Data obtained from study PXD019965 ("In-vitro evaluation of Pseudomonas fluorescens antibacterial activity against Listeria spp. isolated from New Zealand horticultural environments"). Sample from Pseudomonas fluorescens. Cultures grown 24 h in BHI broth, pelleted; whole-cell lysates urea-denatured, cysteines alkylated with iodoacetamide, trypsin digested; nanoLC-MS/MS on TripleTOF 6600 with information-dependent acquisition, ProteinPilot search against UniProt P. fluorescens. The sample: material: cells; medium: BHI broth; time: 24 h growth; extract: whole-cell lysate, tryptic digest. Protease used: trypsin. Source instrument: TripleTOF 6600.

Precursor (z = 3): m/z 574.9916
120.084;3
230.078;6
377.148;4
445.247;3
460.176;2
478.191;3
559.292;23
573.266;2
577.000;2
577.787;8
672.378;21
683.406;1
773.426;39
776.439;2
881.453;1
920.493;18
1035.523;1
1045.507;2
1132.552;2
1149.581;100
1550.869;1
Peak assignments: 683.406 -> y12²⁺, 1550.869 -> y14 +GQ
Top candidate: ATGQLGQSHLLSQVKR
P(correct): 60%
Other candidates: none of these [40%]
Neutral mass: 1721.953 Da
Further peaks fit a co-eluting peptide: NDFTLNAQAR/2 at m/z 575.29, with 230.078 -> b2, 377.148 -> b3, 478.191 -> b4, 559.292 -> y5, 672.378 -> y6, 773.426 -> y7, 920.493 -> y8, 1035.523 -> y9